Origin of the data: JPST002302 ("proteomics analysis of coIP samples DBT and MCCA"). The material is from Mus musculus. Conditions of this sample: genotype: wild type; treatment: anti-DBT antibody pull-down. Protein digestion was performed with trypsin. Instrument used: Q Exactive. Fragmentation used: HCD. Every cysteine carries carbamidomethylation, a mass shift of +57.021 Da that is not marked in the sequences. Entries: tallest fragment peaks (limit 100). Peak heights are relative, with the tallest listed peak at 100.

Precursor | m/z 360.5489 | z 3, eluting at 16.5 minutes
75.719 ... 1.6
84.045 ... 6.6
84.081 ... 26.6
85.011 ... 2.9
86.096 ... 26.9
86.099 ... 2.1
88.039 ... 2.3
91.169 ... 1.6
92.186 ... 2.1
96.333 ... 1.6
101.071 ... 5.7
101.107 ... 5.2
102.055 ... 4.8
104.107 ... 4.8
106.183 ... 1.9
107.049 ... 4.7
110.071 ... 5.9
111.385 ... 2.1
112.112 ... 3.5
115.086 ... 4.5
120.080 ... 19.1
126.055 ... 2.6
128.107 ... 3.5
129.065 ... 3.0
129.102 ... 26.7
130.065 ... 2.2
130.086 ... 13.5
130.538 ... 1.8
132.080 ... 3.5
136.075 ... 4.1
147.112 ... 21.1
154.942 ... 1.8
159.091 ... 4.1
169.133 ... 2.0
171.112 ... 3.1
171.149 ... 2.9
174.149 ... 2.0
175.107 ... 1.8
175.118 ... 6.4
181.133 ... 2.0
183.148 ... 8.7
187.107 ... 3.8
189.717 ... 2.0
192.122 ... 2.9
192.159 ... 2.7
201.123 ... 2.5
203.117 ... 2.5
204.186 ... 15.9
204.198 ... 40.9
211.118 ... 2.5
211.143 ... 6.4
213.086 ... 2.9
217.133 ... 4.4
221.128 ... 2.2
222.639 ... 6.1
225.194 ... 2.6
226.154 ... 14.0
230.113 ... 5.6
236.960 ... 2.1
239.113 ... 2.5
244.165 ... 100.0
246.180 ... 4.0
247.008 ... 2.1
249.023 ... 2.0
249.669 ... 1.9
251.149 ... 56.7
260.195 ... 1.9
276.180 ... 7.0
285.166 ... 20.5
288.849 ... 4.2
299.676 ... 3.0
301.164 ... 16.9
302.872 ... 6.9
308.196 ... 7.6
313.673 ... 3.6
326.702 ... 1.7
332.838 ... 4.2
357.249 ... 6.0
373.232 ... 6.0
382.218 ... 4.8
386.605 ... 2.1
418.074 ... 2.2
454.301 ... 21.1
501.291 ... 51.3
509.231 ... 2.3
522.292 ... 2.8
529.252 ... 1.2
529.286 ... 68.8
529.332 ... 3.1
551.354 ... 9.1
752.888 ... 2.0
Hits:
  GARPFPPLPK [99%]
PTMs: none
Chemical formula: C52H82N14O11
Monoisotopic mass: 1078.6287 Da
Cleavages seen: 8 of 9
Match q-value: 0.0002
Protein match: Myosin light chain kinase 3 (Mylk3, Q3UIZ8)
Protein positions: 372-381
Neutral mass: 1078.625 Da
Peaks accounted for: 147.112 (y1), 244.165 (y2), 357.249 (y3), 454.301 (y4), 551.354 (y5), 276.180 (y5++), 129.065 (b2), 285.166 (b3), 382.218 (b4), 529.286 (b5), 313.673 (b6++), 129.102 (y1-H2O), 130.086 (y1-NH3), 226.154 (y2-H2O), 101.071 (a2), 501.291 (a5), 183.148 (int. PL-CO), 211.143 (int. PL), 308.196 (int. PPL), 84.081 (imm(K-NH3)), 86.096 (imm(L/I)), 101.107 (imm(K)), 120.080 (imm(F))